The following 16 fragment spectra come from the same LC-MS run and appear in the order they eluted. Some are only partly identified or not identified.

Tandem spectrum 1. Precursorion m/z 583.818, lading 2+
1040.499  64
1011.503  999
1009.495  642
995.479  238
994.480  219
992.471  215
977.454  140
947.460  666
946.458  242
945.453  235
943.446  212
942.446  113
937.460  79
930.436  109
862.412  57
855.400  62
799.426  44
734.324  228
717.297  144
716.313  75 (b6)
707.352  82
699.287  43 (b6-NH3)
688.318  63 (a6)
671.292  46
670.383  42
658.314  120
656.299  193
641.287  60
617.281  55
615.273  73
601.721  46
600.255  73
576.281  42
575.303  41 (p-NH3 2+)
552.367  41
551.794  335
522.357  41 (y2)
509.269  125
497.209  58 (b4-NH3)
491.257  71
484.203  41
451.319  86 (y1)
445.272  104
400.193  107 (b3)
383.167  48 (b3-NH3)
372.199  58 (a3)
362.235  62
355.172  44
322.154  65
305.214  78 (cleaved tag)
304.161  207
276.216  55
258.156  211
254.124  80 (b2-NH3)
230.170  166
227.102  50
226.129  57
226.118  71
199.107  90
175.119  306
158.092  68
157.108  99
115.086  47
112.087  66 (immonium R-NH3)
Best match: RNENMAK[+304.2071]
Probability: 30%
Alternative assignments: other 70%
Precursor neutral mass: 1165.621 Da

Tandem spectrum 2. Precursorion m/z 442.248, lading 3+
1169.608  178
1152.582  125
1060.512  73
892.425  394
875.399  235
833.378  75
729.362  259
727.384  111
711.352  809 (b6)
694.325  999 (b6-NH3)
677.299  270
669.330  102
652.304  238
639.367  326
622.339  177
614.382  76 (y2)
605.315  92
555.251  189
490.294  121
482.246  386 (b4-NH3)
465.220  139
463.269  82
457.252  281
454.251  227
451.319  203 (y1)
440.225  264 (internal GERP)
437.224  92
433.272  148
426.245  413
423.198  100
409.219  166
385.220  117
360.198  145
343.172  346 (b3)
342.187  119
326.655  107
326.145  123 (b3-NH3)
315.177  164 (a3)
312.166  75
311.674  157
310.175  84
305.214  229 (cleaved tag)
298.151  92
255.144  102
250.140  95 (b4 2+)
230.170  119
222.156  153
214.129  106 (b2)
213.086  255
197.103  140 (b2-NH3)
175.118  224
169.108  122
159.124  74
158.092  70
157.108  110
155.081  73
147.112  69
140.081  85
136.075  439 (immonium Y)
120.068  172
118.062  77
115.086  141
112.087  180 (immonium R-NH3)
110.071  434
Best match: RGERPDYK[+304.2071]
Probability: 98%
Alternative assignments: none close
Molecular formula: C51[13C]7H94N16[15N]2O17
Theoretical neutral mass: 1323.7220 Da
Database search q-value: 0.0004
Precursor neutral mass: 1323.722 Da
Stretches of unproven order: R1-G2, P5-D6

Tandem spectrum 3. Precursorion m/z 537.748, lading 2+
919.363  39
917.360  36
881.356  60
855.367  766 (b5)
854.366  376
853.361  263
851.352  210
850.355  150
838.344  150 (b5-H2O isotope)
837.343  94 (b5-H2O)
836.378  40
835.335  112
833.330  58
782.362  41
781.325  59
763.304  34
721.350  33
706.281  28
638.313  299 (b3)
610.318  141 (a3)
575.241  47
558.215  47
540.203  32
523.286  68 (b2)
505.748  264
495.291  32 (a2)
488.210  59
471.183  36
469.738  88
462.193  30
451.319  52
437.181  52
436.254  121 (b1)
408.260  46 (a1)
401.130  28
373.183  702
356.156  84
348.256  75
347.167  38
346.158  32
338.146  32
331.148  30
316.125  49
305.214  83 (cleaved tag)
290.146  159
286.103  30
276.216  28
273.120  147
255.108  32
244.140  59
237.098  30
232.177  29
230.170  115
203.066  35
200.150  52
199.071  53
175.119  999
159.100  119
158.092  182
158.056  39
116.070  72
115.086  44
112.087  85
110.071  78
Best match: [+304.2071]-MSDGC[+57.0215]SL at M+1
Probability: 75%
Alternative assignments: other 25%
Precursor neutral mass: 1073.481 Da (M+1 peak)

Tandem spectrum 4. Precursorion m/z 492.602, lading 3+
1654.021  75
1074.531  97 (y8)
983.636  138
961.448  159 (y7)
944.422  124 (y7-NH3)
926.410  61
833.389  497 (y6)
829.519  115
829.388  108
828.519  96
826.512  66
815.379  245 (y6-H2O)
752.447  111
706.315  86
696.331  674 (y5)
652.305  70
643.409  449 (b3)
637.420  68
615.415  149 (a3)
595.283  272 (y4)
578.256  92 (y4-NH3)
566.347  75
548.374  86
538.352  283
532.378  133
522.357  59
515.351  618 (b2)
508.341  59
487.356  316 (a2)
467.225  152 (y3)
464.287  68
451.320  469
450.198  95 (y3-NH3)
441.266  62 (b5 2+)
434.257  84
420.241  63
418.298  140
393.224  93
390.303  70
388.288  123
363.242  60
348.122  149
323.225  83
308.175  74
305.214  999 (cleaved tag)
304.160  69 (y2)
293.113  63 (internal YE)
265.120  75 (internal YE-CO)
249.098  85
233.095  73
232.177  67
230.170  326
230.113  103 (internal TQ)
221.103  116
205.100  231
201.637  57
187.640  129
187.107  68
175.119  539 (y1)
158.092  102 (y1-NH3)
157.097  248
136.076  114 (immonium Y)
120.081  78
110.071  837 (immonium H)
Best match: [+304.2071]-PLQHTQYER
Probability: 99%
Alternative assignments: none close
Molecular formula: C59[13C]7H103N17[15N]2O19
Theoretical neutral mass: 1474.7853 Da
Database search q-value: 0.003
Precursor neutral mass: 1474.784 Da
Stretches of unproven order: none

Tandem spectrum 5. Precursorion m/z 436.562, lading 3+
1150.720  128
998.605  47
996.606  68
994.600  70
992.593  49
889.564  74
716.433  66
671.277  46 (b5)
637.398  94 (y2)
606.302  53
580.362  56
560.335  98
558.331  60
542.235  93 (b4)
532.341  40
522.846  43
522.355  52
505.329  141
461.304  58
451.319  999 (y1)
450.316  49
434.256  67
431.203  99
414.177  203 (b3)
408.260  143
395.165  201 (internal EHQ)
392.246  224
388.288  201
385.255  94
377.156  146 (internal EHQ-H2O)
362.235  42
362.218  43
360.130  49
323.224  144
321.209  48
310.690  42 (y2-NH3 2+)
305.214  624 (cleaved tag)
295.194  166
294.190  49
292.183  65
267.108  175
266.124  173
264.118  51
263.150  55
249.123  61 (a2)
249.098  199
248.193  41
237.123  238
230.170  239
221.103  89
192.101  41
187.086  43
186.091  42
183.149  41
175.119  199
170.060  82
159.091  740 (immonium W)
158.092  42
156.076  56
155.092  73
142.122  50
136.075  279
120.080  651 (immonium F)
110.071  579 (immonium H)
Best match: FEHQEWK[+304.2071]
Probability: 90%
Alternative assignments: none close
Molecular formula: C55[13C]7H87N13[15N]2O16
Theoretical neutral mass: 1306.6631 Da
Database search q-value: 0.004
Precursor neutral mass: 1306.664 Da
Stretches of unproven order: F1-H3

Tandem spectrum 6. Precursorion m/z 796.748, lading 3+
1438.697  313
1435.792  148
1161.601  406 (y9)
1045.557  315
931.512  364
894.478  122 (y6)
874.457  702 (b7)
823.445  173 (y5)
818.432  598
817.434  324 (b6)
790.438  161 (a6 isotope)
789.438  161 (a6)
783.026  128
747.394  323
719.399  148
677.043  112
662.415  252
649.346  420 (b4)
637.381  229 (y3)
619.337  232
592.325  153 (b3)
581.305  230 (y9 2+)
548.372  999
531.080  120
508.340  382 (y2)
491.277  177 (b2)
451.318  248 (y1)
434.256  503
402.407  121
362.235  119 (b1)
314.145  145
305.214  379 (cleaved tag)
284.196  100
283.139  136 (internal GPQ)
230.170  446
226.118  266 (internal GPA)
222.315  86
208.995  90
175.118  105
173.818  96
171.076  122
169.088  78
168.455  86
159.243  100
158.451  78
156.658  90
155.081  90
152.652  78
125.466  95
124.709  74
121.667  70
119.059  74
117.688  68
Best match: [+304.2071]-GETGPAGPQGAP[+15.9949]GPAGEEGK[+304.2071]
Probability: 70%
Alternative assignments: other 30%
Precursor neutral mass: 2387.222 Da

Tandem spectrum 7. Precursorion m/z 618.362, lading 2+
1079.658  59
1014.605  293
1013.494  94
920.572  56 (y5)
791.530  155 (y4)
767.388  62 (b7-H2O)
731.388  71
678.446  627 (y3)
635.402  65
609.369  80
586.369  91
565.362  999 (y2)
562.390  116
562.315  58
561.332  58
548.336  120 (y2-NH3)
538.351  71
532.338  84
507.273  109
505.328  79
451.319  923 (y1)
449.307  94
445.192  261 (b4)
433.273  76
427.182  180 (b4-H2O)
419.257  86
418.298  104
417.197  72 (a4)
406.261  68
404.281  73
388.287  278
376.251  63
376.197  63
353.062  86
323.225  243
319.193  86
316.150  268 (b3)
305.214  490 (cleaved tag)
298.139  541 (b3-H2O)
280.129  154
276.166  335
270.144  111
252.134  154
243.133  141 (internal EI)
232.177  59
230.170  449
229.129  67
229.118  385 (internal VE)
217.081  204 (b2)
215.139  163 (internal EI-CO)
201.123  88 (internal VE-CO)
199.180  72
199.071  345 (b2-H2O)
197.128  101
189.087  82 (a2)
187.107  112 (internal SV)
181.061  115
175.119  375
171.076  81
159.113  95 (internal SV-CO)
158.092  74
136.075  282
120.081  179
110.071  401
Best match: ESVEIINK[+304.2071]
Probability: 99%
Alternative assignments: none close
Molecular formula: C48[13C]7H95N11[15N]2O18
Theoretical neutral mass: 1234.7094 Da
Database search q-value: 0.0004
Precursor neutral mass: 1234.709 Da
Stretches of unproven order: E1-S2

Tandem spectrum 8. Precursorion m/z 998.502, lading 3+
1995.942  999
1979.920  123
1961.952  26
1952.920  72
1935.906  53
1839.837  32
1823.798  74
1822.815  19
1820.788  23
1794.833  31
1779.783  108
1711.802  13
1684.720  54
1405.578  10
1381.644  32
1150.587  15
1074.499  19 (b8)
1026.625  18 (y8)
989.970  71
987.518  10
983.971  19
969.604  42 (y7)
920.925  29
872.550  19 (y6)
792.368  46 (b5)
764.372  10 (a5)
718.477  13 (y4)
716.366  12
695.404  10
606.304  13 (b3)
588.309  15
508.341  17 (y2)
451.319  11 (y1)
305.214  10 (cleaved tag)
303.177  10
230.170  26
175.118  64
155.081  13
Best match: [+304.2071]-GEDGEPGQPGSPGPTGENGPPGPLGK[+304.2071]
Probability: 90%
Alternative assignments: none close
Molecular formula: C116[13C]14H203N31[15N]4O45
Theoretical neutral mass: 2992.5023 Da
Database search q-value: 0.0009
Precursor neutral mass: 2992.484 Da
Stretches of unproven order: G1-D3, G4-E5, P6-Q8, P9-N18, P21-G22, P23-L24

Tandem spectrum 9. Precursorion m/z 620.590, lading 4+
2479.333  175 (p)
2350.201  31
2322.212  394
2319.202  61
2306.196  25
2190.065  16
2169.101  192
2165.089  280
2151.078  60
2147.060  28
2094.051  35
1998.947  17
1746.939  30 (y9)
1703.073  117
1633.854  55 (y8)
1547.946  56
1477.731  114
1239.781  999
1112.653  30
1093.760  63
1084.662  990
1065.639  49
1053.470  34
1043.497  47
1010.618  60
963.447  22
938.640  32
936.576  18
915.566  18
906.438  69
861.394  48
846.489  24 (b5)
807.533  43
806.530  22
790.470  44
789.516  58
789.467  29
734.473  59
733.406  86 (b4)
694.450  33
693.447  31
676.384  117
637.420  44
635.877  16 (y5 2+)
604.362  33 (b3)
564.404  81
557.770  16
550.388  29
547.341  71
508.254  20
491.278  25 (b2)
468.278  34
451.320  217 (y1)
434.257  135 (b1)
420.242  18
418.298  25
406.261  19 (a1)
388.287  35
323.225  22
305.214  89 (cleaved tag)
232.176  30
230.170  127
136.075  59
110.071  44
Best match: [+304.2071]-EGLELPEDEEEK[+304.2071]K[+304.2071] and a sodium ion in place of a proton (+21.982 Da), position not fixed by the fragments
Probability: 40%
Alternative assignments: other 60%
Precursor neutral mass: 2478.331 Da

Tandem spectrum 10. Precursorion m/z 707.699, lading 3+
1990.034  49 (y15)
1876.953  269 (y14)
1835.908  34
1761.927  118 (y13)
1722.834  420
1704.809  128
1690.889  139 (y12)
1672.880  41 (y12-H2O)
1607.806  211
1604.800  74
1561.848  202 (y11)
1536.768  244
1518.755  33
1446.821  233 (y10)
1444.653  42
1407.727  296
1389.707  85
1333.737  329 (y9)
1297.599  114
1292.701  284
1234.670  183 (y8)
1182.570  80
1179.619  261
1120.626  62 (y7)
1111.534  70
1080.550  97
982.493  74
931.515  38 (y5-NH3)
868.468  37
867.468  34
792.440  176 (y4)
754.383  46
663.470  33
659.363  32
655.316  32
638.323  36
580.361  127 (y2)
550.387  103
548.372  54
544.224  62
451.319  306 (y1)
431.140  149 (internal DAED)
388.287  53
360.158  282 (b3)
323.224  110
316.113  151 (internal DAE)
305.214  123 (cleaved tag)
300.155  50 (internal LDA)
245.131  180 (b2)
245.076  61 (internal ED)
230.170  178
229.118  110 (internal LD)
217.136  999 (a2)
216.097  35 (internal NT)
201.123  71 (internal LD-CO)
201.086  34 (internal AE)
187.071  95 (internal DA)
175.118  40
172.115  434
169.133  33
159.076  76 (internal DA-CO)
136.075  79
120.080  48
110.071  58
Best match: MLDAEDIVNTARPDEK[+304.2071]
Probability: 99%
Alternative assignments: none close
Molecular formula: C83[13C]7H150N22[15N]2O32S
Theoretical neutral mass: 2120.0744 Da
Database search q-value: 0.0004
Precursor neutral mass: 2120.075 Da
Stretches of unproven order: T10-R12, P13-D14

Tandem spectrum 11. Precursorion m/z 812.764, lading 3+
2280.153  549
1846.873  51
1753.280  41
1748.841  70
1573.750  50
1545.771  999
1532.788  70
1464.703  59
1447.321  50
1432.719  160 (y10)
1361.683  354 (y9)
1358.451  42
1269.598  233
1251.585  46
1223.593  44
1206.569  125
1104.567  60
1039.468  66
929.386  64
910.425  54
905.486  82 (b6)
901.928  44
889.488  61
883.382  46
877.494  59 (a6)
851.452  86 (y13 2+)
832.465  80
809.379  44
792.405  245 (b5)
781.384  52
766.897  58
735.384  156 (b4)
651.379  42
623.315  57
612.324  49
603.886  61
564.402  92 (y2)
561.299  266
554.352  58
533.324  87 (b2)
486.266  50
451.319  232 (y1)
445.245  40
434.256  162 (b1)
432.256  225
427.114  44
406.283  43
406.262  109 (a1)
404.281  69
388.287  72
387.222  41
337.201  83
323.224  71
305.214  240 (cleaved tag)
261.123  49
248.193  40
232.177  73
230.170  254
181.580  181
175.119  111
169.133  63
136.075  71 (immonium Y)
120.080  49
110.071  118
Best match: [+304.2071]-EVSDGIVAPGYEEEALK[+304.2071] with a sodium ion in place of a proton (+21.982 Da) (unlocalised)
Probability: 90%
Alternative assignments: none close
Precursor neutral mass: 2435.270 Da

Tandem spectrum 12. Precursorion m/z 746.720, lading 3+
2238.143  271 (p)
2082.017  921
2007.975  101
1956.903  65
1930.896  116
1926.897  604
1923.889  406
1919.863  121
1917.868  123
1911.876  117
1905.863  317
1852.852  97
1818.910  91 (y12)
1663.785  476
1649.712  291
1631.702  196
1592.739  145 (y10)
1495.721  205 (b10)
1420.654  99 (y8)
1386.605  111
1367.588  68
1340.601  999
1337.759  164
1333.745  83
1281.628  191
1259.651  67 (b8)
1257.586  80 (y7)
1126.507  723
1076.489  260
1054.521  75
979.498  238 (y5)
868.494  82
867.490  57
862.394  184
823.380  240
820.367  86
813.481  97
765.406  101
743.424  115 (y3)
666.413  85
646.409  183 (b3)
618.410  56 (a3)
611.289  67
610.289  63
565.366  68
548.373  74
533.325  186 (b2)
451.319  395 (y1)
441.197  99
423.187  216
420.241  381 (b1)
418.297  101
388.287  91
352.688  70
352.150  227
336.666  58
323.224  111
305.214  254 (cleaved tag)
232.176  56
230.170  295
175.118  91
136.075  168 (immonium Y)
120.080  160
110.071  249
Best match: [+304.2071]-DLLTAYYDVDYEK[+304.2071] with a sodium ion in place of a proton (+21.982 Da); the site is not settled
Probability: 90%
Alternative assignments: none close
Precursor neutral mass: 2237.138 Da

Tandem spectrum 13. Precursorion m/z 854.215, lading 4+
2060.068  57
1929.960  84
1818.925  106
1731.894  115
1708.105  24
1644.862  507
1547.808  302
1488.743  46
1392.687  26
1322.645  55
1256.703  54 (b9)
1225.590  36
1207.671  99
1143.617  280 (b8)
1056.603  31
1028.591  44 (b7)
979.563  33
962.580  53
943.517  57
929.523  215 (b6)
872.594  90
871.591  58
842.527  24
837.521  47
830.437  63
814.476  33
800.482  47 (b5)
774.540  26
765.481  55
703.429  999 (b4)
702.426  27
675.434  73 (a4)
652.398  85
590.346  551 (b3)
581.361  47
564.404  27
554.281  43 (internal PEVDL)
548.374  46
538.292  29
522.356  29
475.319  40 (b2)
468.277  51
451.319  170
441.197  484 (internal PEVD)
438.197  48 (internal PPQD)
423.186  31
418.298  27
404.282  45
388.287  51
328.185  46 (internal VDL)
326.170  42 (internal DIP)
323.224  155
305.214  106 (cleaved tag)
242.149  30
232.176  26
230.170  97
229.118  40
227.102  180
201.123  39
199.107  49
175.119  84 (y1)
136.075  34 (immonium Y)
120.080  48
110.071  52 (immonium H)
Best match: [+304.2071]-GLDIPEVDLVIQSSPPQDVESYIHRSGR at M+3
Probability: 85%
Alternative assignments: other 15%
Molecular formula: C143[13C]7H241N39[15N]2O49
Theoretical neutral mass: 3409.7802 Da
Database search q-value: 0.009
Precursor neutral mass: 3412.831 Da (M+3 peak)
Stretches of unproven order: G1-L2, V10-G27

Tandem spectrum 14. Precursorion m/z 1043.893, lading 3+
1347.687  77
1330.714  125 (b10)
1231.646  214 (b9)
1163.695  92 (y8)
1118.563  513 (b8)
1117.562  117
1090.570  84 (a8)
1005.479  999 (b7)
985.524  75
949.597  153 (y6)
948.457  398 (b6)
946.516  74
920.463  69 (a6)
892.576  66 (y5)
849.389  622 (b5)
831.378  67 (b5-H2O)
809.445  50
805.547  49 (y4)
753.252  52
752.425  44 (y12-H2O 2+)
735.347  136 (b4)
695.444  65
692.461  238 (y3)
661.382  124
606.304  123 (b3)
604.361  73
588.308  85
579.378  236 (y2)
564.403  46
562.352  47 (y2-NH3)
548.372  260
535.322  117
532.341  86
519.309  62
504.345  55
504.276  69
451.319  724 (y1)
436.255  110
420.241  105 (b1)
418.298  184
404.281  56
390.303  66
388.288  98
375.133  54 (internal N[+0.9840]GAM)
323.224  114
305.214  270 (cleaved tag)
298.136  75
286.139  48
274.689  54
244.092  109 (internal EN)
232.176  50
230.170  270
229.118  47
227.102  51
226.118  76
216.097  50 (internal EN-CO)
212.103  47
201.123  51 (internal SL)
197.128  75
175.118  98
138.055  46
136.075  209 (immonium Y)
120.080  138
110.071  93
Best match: [+304.2071]-DGEENVGLIVYN[+0.9840]GAMVDVGSLLQK[+304.2071]
Probability: 90%
Alternative assignments: none close
Molecular formula: C125[13C]14H227N29[15N]4O45S
Theoretical neutral mass: 3128.6561 Da
Precursor neutral mass: 3128.657 Da
Stretches of unproven order: G2-E3, Y11-V16, D17-V18

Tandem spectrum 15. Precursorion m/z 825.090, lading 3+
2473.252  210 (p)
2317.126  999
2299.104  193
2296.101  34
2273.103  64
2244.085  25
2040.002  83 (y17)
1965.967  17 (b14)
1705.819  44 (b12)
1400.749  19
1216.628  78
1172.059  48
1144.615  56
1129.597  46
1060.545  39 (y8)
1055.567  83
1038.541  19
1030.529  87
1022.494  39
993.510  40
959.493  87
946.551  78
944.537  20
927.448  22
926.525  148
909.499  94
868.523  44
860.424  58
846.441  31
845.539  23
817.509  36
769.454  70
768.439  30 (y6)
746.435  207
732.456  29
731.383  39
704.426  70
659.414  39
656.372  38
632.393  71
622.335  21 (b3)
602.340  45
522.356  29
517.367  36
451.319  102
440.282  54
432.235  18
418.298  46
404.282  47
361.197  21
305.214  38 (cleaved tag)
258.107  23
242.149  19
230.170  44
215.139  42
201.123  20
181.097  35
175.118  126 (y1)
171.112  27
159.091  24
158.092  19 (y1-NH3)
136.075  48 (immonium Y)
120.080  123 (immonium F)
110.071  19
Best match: [+304.2071]-ESTVTLQQAEYEFLSFVR + a sodium ion in place of a proton (+21.982 Da) (site open)
Probability: 40%
Alternative assignments: other 60%
Precursor neutral mass: 2472.248 Da

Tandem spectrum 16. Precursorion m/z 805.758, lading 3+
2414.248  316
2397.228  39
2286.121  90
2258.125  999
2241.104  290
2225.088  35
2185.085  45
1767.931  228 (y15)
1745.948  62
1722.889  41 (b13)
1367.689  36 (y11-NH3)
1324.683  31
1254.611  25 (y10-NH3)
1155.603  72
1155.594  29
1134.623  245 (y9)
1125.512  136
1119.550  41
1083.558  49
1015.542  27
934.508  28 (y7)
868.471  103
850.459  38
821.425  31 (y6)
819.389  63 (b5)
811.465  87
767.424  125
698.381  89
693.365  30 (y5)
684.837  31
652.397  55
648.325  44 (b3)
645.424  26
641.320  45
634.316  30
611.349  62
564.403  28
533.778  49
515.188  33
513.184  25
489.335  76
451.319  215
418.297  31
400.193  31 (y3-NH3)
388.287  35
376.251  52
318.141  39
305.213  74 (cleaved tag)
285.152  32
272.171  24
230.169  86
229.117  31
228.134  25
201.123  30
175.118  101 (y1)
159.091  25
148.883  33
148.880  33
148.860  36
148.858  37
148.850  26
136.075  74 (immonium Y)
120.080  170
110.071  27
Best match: [+304.2071]-NNDGNLVIDSLLQYINQR with a sodium ion in place of a proton (+21.982 Da) (unlocalised)
Probability: 40%
Alternative assignments: other 60%
Precursor neutral mass: 2414.252 Da

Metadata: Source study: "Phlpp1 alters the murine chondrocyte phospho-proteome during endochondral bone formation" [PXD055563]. Sample species: Mus musculus. For digestion, trypsin was used. Spectra were acquired on Orbitrap Fusion Lumos.